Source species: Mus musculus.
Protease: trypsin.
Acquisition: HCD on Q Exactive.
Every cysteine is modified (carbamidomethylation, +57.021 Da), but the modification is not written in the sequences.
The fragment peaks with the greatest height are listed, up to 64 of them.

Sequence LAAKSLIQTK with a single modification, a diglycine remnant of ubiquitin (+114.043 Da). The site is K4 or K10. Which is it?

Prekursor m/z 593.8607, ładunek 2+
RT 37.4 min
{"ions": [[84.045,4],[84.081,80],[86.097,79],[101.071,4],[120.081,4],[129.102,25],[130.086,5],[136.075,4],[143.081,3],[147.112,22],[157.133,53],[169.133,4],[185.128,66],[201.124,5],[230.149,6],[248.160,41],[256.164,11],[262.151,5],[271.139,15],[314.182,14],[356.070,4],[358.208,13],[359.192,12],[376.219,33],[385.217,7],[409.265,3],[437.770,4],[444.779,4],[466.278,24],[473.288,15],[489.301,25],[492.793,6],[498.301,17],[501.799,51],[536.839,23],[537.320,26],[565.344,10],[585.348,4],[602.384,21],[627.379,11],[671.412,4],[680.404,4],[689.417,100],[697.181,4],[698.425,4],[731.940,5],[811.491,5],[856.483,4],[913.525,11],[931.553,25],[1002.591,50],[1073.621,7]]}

Supporting ion data: y2 at 248.160, y3 at 376.219 and y6 at 689.417. Fit: K4, not K10. Answer: K4 (LAAK(gg)SLIQTK).

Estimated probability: 99%
Ion assignments: 84.045 -> immonium Q-NH3, 84.081 -> immonium K-NH3, 86.097 -> immonium L/I, 101.071 -> immonium Q, 129.102 -> y1-H2O, 130.086 -> y1-NH3, 143.081 -> AA internal, 147.112 -> y1, 157.133 -> a2, 185.128 -> b2, 201.124 -> SL internal, 230.149 -> y2-H2O, 248.160 -> y2, 256.164 -> b3, 314.182 -> AK(gg) internal, 358.208 -> y3-H2O, 359.192 -> y3-NH3, 376.219 -> y3, 385.217 -> AAK(gg) internal, 466.278 -> y7 2+, 489.301 -> y4, 492.793 -> y8-H2O 2+, 498.301 -> b4, 501.799 -> y8 2+, 537.320 -> y9 2+, 585.348 -> precursor-NH3 2+, 602.384 -> y5, 671.412 -> y6-H2O, 680.404 -> b6-H2O, 689.417 -> y6, 698.425 -> b6, 931.553 -> y7, 1002.591 -> y8, 1073.621 -> y9